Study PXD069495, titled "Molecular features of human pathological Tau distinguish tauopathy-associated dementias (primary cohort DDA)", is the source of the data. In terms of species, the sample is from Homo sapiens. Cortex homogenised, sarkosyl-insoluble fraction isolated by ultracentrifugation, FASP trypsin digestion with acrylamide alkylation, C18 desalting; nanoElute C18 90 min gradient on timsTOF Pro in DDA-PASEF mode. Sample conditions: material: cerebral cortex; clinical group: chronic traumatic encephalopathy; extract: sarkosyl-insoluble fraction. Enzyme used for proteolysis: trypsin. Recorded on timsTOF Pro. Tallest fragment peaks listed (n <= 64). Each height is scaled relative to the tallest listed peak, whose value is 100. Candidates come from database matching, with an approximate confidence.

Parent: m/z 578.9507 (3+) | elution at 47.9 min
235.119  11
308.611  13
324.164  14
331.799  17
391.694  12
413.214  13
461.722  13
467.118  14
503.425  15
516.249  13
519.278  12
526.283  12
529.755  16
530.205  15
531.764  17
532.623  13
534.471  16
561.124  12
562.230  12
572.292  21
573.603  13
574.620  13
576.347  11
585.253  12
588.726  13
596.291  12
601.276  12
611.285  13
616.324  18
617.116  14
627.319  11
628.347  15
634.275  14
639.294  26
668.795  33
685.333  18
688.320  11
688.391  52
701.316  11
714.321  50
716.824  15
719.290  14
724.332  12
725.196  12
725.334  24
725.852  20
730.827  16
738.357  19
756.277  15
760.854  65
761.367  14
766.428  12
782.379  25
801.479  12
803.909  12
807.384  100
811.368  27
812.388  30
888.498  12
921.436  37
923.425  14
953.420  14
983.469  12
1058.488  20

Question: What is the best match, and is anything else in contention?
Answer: LTALDYHNPAGFNC(pam)K 99%

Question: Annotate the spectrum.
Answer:
- 639.294: y5
- 807.384: y7
- 921.436: y8
- 1058.488: y9
- 529.755: y9^2+
- 611.285: y10^2+
- 668.795: y11^2+
- 725.334: y12^2+
- 760.854: y13^2+
- 811.368: y14^2+
- 716.824: y12-NH3^2+
- 530.205: internal DYHN

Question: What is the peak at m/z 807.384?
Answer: Assignment for m/z 807.384: y7, i.e. the last 7 residues (PAGFNCK), charge 1+.

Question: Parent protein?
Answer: RNA transcription, translation and transport factor protein (RTRAF, Q9Y224), residues 6 to 20.

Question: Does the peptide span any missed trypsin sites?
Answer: Count: 0.